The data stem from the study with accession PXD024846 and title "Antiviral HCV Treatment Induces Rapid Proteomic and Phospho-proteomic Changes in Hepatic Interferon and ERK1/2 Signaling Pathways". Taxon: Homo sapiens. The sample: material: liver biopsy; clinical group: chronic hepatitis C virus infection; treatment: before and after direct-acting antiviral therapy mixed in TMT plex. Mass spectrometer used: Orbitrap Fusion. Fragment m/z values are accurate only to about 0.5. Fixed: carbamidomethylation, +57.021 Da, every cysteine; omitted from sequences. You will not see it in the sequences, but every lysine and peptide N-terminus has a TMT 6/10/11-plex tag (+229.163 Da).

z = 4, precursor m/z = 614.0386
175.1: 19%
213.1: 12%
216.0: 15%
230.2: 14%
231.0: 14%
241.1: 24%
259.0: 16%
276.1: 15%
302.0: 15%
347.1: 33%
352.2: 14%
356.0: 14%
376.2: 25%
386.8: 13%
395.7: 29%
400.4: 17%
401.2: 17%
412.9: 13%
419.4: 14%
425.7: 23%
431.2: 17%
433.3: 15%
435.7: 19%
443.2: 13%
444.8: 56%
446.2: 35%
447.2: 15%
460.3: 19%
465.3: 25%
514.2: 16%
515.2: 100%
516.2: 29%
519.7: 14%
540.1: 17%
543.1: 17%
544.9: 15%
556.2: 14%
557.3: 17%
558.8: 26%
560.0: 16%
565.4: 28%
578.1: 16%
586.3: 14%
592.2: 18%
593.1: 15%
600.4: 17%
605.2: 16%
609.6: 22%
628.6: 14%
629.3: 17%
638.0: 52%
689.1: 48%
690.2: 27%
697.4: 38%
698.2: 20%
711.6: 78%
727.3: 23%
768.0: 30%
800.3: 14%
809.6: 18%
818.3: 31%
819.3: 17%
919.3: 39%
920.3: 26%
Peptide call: VADPDHDHTGFLTEY(+79.97)VATR (good, 90%); alternatively VADPDHDHTGFLT(+79.97)EYVATR (speculative, 5%)
Positional isomers that this scan does not fully resolve.
Mods: phosphorylation on Y15; Precursor mass error: -0.4 ppm; Explained intensity: 44%; Bond coverage: 11 of 18; From protein: Mitogen-activated protein kinase 1 (MAPK1, P28482); Location: 173-191; Taxon: Homo sapiens; Observed mass: 2452.125 Da; Order not shown by the fragments: V1-D3, P4-D5, H6-H8, T9-G10, T13-E14
Peak assignments under the best match:
mz,ion
175.1,y1
259.0,y2-NH3
276.1,y2
347.1,y3
446.2,y4
460.3,y7++
515.2,b3
516.2,b3 isotope
558.8,b8++
638.0,b10++
689.1,y5
690.2,y5 isotope
711.6,b11++
727.3,b5
768.0,b12++
800.3,y6-H2O
818.3,y6 or b13++
919.3,y7
920.3,y7 isotope